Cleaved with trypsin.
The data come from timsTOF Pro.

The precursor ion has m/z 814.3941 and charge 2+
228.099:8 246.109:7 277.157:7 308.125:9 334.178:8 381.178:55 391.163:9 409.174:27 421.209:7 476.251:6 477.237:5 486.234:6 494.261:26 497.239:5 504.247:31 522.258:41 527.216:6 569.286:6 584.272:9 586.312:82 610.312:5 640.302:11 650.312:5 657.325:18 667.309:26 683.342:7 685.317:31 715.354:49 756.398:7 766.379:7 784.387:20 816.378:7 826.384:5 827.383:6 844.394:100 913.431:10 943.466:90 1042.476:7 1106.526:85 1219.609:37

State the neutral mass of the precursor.
Mass (neutral) 1626.774 Da, computed as (m/z − 1.00728) × 2.

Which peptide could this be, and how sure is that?
TSGYLYVEEPQWR - 99%

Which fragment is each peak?
228.099 is b3-H2O, 246.109 is b3, 277.157 is int(YL), 308.125 is int(SGY), 334.178 is int(GYL), 381.178 is a4, 391.163 is b4-H2O, 409.174 is b4, 421.209 is int(SGYL), 494.261 is a5, 497.239 is int(GYLY), 504.247 is b5-H2O, 522.258 is b5, 569.286 is y4-NH3, 586.312 is y4, 610.312 is y9^2, 657.325 is a6, 667.309 is b6-H2O, 685.317 is b6, 715.354 is y5, 756.398 is a7, 766.379 is b7-H2O, 784.387 is b7, 826.384 is y6-H2O, 844.394 is y6, 913.431 is b8, 943.466 is y7, 1042.476 is b9, 1106.526 is y8, 1219.609 is y9

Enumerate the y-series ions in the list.
y4, y5, y6, y7, y8 and y9.

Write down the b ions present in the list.
b3, b4, b5, b6, b7, b8 and b9.

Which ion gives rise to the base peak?
The identity of the m/z 844.394 peak is y6: the last 6 residues (EEPQWR), charge 1+.

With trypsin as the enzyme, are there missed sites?
It has none.